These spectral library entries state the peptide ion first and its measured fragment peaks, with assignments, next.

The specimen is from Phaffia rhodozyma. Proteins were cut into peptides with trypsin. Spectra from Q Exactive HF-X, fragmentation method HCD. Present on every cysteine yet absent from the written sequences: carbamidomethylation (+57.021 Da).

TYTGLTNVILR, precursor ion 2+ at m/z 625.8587
110.072 (0.017); 120.081 (0.030); 129.102 (0.013); 136.076 (0.153) (immonium Y)
159.076 (0.023) (TG internal); 171.076 (0.029); 175.119 (0.114) (y1); 184.073 (0.023)
187.144 (0.031) (LT-CO internal); 192.102 (0.043); 193.097 (0.028); 199.180 (0.013)
215.139 (0.015) (LT internal); 219.113 (0.015); 225.043 (0.027); 226.119 (0.070)
237.123 (1.000) (a2); 239.095 (0.039); 242.113 (0.065); 254.150 (0.020) (TGL-H2O internal)
260.124 (0.054); 265.118 (0.259) (b2); 272.160 (0.032) (TGL internal); 288.203 (0.059) (y2)
295.102 (0.013); 299.061 (0.016); 304.129 (0.019) (YTG-H2O internal); 315.166 (0.015) (TNV internal)
320.161 (0.014); 322.140 (0.019) (YTG internal); 339.203 (0.016); 348.155 (0.013) (b3-H2O)
355.198 (0.026); 366.166 (0.034) (b3); 373.208 (0.017) (TGLT internal); 401.287 (0.089) (y3)
405.176 (0.039) (b4-H2O); 423.188 (0.017) (b4); 424.252 (0.063); 446.240 (0.014)
476.286 (0.017); 484.798 (0.052) (y9-H2O^2); 490.267 (0.014); 500.355 (0.062) (y4)
518.260 (0.020) (b5-H2O); 522.229 (0.030); 547.261 (0.111); 566.329 (0.045) (y10-H2O^2)
569.293 (0.015); 586.323 (0.030); 614.398 (0.121) (y5); 616.852 (0.035) (parent-H2O^2)
715.446 (0.364) (y6); 828.530 (0.100) (y7); 868.532 (0.015) (y8-NH3); 877.459 (0.071)
885.551 (0.362) (y8); 910.579 (0.023); 911.588 (0.062); 942.575 (0.026)
968.591 (0.026) (y9-H2O); 969.582 (0.019); 986.599 (0.689) (y9); 996.583 (0.026)
Assignment confidence: 99%

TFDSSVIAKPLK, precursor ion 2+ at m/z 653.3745
110.071 (0.089); 120.081 (0.250) (immonium F); 129.102 (0.196) (y1-H2O); 133.043 (0.534)
136.076 (0.894); 141.066 (0.060); 143.081 (0.092); 147.113 (0.091) (y1)
159.076 (0.076); 171.076 (0.215); 175.119 (0.346); 186.087 (0.061)
193.097 (0.105); 197.128 (0.210); 200.139 (0.119); 201.123 (0.063)
207.113 (0.067); 215.139 (0.601); 217.421 (0.078); 221.128 (1.000) (a2)
225.123 (0.169); 234.090 (0.107); 243.134 (0.114); 249.123 (0.228) (b2)
262.085 (0.097); 290.113 (0.057); 312.177 (0.141); 330.663 (0.089)
357.249 (0.245) (y3); 359.028 (0.082); 361.024 (0.057); 364.150 (0.175) (b3)
366.182 (0.099); 375.129 (0.070); 377.181 (0.081); 385.154 (0.177)
395.191 (0.089); 401.146 (0.112); 403.164 (0.057); 418.171 (0.064)
431.086 (0.058); 458.168 (0.110); 459.246 (0.065); 475.192 (0.122)
485.344 (0.100) (y4); 486.161 (0.084); 496.760 (0.061); 516.267 (0.217)
556.381 (0.135) (y5); 603.299 (0.182); 612.308 (0.069); 660.320 (0.863)
669.465 (0.184) (y6); 727.315 (0.109); 731.358 (0.818); 768.535 (0.110) (y7)
777.837 (0.092); 855.560 (0.105) (y8); 894.423 (0.200); 914.422 (0.082)
942.594 (0.158) (y9); 951.440 (0.321); 1057.624 (0.395) (y10); 1268.539 (0.102)
Assignment confidence: 99%